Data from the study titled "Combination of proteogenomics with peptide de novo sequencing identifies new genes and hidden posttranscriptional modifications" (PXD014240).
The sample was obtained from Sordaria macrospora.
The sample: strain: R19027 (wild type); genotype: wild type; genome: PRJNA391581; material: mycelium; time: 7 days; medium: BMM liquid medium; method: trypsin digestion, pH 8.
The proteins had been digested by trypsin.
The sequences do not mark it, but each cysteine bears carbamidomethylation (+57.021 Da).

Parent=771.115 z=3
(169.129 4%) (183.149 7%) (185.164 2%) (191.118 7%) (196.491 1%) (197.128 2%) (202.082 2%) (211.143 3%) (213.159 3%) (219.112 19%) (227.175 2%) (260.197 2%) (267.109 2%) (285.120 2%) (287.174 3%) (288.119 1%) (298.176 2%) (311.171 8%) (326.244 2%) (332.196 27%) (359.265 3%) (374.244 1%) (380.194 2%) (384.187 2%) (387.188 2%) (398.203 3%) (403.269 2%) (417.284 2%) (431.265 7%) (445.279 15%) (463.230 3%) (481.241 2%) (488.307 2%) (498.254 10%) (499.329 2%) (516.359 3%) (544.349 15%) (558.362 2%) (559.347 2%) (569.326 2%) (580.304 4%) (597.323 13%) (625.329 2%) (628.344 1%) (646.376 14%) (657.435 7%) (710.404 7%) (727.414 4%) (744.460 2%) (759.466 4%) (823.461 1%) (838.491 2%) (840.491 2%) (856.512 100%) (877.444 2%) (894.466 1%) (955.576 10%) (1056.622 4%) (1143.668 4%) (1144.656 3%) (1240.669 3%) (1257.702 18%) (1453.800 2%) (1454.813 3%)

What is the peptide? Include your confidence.
AFILVISNPVNSTVPISAEVLK, 99%

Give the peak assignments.
internal PI-CO (183.149); internal LV-CO (185.164); a2 (191.118); internal PV (197.128); internal SN (202.082); internal PI (211.143); internal LV (213.159); b2 (219.112); internal IL (227.175); y2 (260.197); internal SAE (288.119); internal TVP (298.176); internal NPV (311.171); internal ILV (326.244); b3 (332.196); y3 (359.265); internal FIL (374.244); internal SAEV (387.188); internal SNPV (398.203); a4 (417.284); b4 (445.279); y4 (488.307); internal PISAE (498.254); b5 (544.349); y5 (559.347); internal PISAEV (597.323); y6 (646.376); b6 (657.435); y14++ (727.414); b7 (744.460); y7 (759.466); b8-H2O (840.491); y8 (856.512); y10 (1056.622); y11 (1143.668); y12-NH3 (1240.669); y12 (1257.702)

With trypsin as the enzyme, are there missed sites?
It has none.

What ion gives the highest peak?
Peak m/z 856.512 -> y8: the last 8 residues (PISAEVLK), charge 1+.

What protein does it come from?
Malate dehydrogenase (SMACR_07106, A0A8S8ZPP0), residues 113 to 134.